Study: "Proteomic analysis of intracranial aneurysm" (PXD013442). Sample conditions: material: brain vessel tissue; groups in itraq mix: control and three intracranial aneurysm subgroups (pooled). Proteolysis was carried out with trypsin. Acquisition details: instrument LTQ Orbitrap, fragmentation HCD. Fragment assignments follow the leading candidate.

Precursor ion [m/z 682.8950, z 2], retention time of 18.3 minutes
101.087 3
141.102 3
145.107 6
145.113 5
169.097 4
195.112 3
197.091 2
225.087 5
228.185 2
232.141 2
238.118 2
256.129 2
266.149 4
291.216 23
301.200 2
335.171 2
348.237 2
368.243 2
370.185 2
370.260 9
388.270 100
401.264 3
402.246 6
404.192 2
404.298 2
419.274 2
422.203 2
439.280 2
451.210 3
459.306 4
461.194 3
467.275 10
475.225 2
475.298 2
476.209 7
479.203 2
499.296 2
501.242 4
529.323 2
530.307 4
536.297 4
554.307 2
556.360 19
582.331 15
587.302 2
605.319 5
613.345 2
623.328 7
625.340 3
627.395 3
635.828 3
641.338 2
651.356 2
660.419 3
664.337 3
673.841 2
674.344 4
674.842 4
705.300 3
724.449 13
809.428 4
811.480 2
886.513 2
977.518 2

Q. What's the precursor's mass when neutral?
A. From (m/z − 1.00728) × 2 we get 1363.775 Da.

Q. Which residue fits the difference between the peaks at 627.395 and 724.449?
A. Gap: 97.054 | Match: proline (P) | Residue mass: 97.053

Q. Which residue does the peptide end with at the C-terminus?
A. K (lysine).

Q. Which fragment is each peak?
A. 291.216 -> y1 +K(itraq4) | 388.270 -> y2 +P | 459.306 -> y3 +A | 556.360 -> y4 +P | 627.395 -> y5 +A | 724.449 -> y6 +P | 811.480 -> y7 +S | 582.331 -> y11++ | 467.275 -> b4 | 554.307 -> b5 +S | 641.338 -> b6 +S | 809.428 -> b8 +PA | 977.518 -> b10 +PA | 370.260 -> y2-H2O | 536.297 -> b5-H2O | 623.328 -> b6-H2O | 368.243 -> a3 | 439.280 -> a4 | 613.345 -> a6 | 141.102 -> internal PA-CO | 169.097 -> internal PA | 195.112 -> internal PP | 238.118 -> internal PAS-H2O | 256.129 -> internal PAS | 266.149 -> internal PPA

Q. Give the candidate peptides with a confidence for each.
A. {"(itraq4)-GPPASSPAPAPK(itraq4)": "99%"}